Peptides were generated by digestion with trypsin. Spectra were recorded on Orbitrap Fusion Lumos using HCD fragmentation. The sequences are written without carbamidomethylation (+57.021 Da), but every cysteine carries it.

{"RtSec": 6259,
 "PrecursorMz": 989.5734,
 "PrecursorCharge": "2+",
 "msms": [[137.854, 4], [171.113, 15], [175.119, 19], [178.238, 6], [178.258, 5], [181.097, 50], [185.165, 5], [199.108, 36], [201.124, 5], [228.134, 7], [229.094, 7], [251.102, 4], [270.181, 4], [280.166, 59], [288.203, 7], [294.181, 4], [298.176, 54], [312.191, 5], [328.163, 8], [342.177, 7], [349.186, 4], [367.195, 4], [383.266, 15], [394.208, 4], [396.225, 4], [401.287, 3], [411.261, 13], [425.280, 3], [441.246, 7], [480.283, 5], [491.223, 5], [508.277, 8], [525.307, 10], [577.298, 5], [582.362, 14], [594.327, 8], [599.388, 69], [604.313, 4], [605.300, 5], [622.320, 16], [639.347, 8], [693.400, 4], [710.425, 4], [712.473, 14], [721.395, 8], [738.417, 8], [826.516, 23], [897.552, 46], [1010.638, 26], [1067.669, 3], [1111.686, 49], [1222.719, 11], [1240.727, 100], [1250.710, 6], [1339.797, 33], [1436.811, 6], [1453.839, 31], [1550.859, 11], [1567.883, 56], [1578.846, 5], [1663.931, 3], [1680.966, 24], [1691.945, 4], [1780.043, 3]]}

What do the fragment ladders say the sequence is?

The uncharged mass of the precursor at m/z 989.5734 (2+) is 1977.132 Da.

y ladder as read from the C-terminus, with water plus a proton (19.018) as the base:
y1 175.119: +156.101 = R
y2 288.203: +113.084 = L/I
y3 401.287: +113.084 = L/I
y5 599.388: +198.101 = a mass that would fit P + T
y6 712.473: +113.085 = L/I
y7 826.516: +114.043 = N
y8 897.552: +71.036 = A
y9 1010.638: +113.086 = L/I
y10 1111.686: +101.048 = T
y11 1240.727: +129.041 = E
y12 1339.797: +99.070 = V
y13 1453.839: +114.042 = N
y14 1567.883: +114.044 = N
y15 1680.966: +113.083 = L/I
y16 1780.043: +99.077 = V
The whole peptide (MH+) lies 198.10 above the last y ion, matching a mass that would fit P + T

Reading from the N-terminal end, the b series starts at a proton (1.007):
b2 199.108: +198.101 = a mass that would fit P + T
b3 298.176: +99.068 = V
b4 411.261: +113.085 = L/I
b5 525.307: +114.046 = N
b6 639.347: +114.040 = N
b7 738.417: +99.070 = V

From these steps alone: (198.101 Da)VLNNVETLANL(198.101 Da)LLR. L = Leu or Ile.

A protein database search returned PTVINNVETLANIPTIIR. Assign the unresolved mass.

PT weighs 198.100, for the gap of 198.101.
PT weighs 198.100, for the gap of 198.101.
Peptide mass: 1977.126 Da (calculated).

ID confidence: 99%
Fragment ions: y1 = 175.119, y2 = 288.203, y3 = 401.287, y5 = 599.388, y6 = 712.473, y7 = 826.516, y8 = 897.552, y9 = 1010.638, y10 = 1111.686, y11 = 1240.727, y12 = 1339.797, y13 = 1453.839, y14 = 1567.883, y15 = 1680.966, y16 = 1780.043, b2 = 199.108, b3 = 298.176, b4 = 411.261, b5 = 525.307, b6 = 639.347, b7 = 738.417, y5-NH3 = 582.362, y11-H2O = 1222.719, y13-NH3 = 1436.811, y14-NH3 = 1550.859, y15-NH3 = 1663.931, b2-H2O = 181.097, b3-H2O = 280.166, b5-NH3 = 508.277, b6-NH3 = 622.320, b7-NH3 = 721.395, a2 = 171.113, a3 = 270.181, a4 = 383.266, a7 = 710.425, internal TV = 201.124, internal IN = 228.134, internal NN = 229.094, internal IPT-H2O = 294.181, internal IPT = 312.191, internal NNV = 328.163, internal INN = 342.177, internal ANIP = 396.225, internal VINN = 441.246